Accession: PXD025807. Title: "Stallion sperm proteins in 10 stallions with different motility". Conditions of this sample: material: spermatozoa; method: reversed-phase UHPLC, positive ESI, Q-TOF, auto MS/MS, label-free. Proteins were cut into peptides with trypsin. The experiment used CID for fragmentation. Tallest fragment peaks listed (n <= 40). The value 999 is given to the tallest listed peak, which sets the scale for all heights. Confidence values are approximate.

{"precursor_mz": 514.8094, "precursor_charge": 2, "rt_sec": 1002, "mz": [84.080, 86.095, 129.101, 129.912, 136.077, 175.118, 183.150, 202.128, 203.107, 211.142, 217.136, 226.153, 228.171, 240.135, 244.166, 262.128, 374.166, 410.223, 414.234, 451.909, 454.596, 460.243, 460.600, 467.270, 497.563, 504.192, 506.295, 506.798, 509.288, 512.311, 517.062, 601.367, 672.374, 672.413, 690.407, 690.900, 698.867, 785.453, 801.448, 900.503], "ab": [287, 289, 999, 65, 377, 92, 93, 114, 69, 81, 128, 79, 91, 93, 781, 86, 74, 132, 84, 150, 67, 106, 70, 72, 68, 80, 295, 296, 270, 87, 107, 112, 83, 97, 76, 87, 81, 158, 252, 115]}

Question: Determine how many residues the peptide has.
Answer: A total of 9 residues.

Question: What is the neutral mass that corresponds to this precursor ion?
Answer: 1027.604 Da, obtained as 2 × (m/z − 1.00728).

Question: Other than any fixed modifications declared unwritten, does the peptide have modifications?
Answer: The answer is no.

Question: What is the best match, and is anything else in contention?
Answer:
  KVEAPFIPK	almost certain

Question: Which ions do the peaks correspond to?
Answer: immonium K-NH3 = 84.08, immonium L/I = 86.10, y1-H2O = 129.10, b2-NH3 = 211.14, y2-H2O = 226.15, b2 = 228.17, y2 = 244.17, prec-NH3^2 = 506.30, prec-NH3^2 13C = 506.80, y5 = 601.37, b6 = 672.37, y6 = 672.41, b7 = 785.45, y7 = 801.45, y8 = 900.50

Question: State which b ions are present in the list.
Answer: b2, b6 and b7.

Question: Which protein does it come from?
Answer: cAMP-dependent protein kinase (PRKACB, A0A3Q2HWB3), residues 356 to 364; the same sequence is also encoded elsewhere (other genes: 1).